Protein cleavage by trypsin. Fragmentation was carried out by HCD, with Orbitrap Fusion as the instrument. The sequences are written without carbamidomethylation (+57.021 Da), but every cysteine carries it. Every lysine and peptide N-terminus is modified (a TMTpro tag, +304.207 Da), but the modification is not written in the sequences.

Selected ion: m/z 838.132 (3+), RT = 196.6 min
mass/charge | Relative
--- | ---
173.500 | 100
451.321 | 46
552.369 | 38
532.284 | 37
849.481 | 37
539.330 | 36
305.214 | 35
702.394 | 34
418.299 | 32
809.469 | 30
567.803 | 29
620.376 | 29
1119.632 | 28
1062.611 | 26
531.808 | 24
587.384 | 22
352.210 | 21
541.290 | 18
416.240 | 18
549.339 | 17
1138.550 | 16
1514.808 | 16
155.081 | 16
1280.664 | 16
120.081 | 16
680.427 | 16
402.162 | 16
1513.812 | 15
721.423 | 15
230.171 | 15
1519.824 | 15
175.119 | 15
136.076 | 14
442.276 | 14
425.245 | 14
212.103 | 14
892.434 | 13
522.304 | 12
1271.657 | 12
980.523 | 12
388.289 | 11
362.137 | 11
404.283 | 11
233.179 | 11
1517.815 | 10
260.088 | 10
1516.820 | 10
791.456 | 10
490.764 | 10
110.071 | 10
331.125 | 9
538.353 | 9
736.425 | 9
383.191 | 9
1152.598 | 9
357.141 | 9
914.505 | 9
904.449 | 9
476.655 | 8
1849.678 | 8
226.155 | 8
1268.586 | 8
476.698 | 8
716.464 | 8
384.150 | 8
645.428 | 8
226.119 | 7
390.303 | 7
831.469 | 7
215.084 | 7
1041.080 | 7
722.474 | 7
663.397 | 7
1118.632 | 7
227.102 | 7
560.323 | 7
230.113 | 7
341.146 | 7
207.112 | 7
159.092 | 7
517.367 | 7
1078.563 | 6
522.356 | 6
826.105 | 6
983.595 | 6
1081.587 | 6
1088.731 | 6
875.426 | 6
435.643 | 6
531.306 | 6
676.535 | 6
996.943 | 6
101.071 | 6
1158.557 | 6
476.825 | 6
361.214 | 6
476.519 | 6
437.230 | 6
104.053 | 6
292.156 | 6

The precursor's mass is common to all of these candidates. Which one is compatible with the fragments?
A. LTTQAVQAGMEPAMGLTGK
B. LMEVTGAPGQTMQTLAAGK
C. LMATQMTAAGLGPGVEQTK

LMATQMTAAGLGPGVEQTK, choice C. Ion types: b and y; matched: 3 for A, 3 for B and 16 for C.

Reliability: near certain
Fragment annotation:
m/z 101.071: Imm-Q
m/z 104.053: Imm-M
m/z 212.103: int. GPG
m/z 305.214: cleaved tag
m/z 383.191: int. PGVE
m/z 390.303: a1+
m/z 418.299: b1+
m/z 451.321: y1+
m/z 531.808: y7++
m/z 549.339: b2+
m/z 552.369: y2+
m/z 560.323: y8++
m/z 620.376: b3+
m/z 663.397: y3-NH3+
m/z 680.427: y3+
m/z 721.423: b4+
m/z 791.456: y4-H2O+
m/z 809.469: y4+
m/z 831.469: b5-H2O+
m/z 849.481: b5+
m/z 980.523: b6+
m/z 1062.611: y7+
m/z 1119.632: y8+
m/z 1152.598: b8+
m/z 1280.664: b10+